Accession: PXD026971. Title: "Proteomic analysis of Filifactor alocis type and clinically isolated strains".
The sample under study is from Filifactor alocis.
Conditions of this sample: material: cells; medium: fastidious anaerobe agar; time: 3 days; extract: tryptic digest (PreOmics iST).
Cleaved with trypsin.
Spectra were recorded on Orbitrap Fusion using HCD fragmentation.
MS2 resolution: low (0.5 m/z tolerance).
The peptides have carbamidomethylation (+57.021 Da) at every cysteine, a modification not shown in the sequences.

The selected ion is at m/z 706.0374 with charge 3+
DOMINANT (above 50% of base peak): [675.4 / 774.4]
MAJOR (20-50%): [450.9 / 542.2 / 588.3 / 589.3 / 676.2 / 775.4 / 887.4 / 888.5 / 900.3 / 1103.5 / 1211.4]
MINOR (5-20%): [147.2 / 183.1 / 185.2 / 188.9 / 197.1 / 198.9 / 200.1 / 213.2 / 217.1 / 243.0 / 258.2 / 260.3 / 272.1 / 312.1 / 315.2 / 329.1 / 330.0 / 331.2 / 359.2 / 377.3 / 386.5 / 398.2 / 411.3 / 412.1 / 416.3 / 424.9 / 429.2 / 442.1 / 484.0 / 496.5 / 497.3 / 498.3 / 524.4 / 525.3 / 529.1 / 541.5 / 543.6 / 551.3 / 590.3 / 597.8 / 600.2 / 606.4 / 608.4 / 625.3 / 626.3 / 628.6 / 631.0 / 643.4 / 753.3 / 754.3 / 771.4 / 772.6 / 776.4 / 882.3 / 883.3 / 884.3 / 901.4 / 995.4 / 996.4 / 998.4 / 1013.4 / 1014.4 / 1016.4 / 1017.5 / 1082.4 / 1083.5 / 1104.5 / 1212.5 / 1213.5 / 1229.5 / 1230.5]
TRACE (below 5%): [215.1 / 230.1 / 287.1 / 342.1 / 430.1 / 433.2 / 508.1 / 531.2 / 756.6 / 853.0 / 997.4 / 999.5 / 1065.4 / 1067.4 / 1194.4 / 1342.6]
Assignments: 147.2 y1 +K; 260.3 y2 +L; 331.2 y3 +A; 531.2 y5 +AE; 588.3 y6 +G; 675.4 y7 +S; 774.4 y8 +V; 887.4 y9 +I; 1016.4 y10 +E; 1103.5 y11 +S; 315.2 b2 +QW; 429.2 b3 +N; 542.2 b4 +I; 643.4 b5 +T; 771.4 b6 +Q; 900.3 b7 +E; 450.9 b7^2+; 1013.4 b8 +L; 1229.5 b10 +SE; 1342.6 b11 +I; 625.3 b5-H2O; 753.3 b6-H2O; 882.3 b7-H2O; 883.3 b7-NH3; 995.4 b8-H2O; 606.4 b10-H2O^2+; 287.1 a2; 676.2 y7 iso1; 775.4 y8 iso1; 1014.4 b8 iso1; 1017.5 y10 iso1; 1104.5 y11 iso1
Putative IDs:
* QWNITQELSEIVSGAEALK - 0.99
Modified residues: none
Calculated monoisotopic mass: 2115.0848 Da
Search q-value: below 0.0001
Organism: Filifactor alocis
Residues the ladder does not order: Q1-W2, A15-E16